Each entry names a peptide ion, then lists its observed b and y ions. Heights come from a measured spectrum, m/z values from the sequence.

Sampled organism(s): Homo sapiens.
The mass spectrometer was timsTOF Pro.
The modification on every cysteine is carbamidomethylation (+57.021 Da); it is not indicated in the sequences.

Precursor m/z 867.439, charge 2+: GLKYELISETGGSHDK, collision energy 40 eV
299.21   89 (b3)
462.27   100 (b4)
591.31   44 (b5)
600.27   57 (y6)
701.32   36 (y7)
704.40   61 (b6)
817.48   44 (b7)
917.40   97 (y9)
1030.48   71 (y10)
1191.63   63 (b11)
1435.67   16 (y13)

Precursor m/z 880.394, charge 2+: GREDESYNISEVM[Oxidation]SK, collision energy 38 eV
234.14   50 (y2)
381.18   61 (y3)
458.20   64 (b4)
480.25   76 (y4)
587.24   65 (b5)
674.27   28 (b6)
696.32   66 (y6)
809.41   100 (y7)
837.34   25 (b7)
923.45   83 (y8)
951.38   48 (b8)
1064.46   66 (b9)
1086.51   35 (y9)
1173.55   29 (y10)
1280.54   51 (b11)
1379.61   10 (b12)
1526.64   44 (b13)

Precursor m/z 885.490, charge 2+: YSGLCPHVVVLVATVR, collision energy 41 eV
251.10   44 (b2)
308.12   78 (b3)
375.24   36 (y3)
421.21   65 (b4)
446.27   41 (y4)
545.34   65 (y5)
581.24   95 (b5)
658.42   46 (y6)
678.29   30 (b6)
757.49   100 (y7)
815.35   47 (b7)
856.56   77 (y8)
914.42   45 (b8)
955.63   33 (y9)
1013.49   46 (b9)
1092.69   54 (y10)
1112.56   37 (b10)
1189.74   48 (y11)
1225.64   17 (b11)
1349.77   19 (y12)

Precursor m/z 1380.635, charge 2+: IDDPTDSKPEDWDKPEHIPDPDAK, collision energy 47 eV
430.23   100 (y4)
642.31   83 (y6)
744.30   98 (b7)
755.39   77 (y7)
872.40   70 (b8)
1118.55   35 (y10)
1213.52   75 (b11)

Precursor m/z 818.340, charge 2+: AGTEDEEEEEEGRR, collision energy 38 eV
230.11   66 (b3)
359.16   70 (b4)
388.24   100 (y3)
474.18   38 (b5)
517.28   17 (y4)
646.33   89 (y5)
732.27   54 (b7)
775.37   57 (y6)
1119.40   46 (b10)
1162.50   66 (y9)

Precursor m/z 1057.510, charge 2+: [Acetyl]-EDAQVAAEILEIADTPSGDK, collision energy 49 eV
319.16   67 (y3)
358.12   63 (b3)
486.18   75 (b4)
503.25   100 (y5)
585.25   100 (b5)
604.29   83 (y6)
719.32   17 (y7)
727.33   80 (b7)
790.36   59 (y8)
903.44   53 (y9)
969.45   59 (b9)
1032.48   34 (y10)
1082.54   64 (b10)
1324.66   59 (b12)
1387.70   49 (y13)

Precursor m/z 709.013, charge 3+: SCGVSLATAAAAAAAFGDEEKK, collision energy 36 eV
305.09   68 (b3)
353.17   73 (y6(2+))
404.16   19 (b4)
426.71   29 (y7(2+))
491.19   26 (b5)
497.75   100 (y9(2+))
533.26   28 (y10(2+))
533.29   47 (y4)
568.78   79 (y11(2+))
604.28   31 (b6)
639.82   52 (y13(2+))
648.32   36 (y5)
675.31   36 (b7)
675.34   34 (y14(2+))
705.34   36 (y6)
725.86   46 (y15(2+))
761.38   53 (y16(2+))
776.36   36 (b8)
847.40   42 (b9)
852.41   9 (y7)
861.44   69 (y18(2+))
918.43   38 (b10)
923.45   71 (y8)
939.48   51 (y20(2+))
994.48   90 (y9)
1060.51   16 (b12)
1065.52   30 (y10)
1136.56   38 (y11)
1207.60   38 (y12)
1273.62   9 (b15)
1278.63   58 (y13)
1349.67   46 (y14)
1450.72   25 (y15)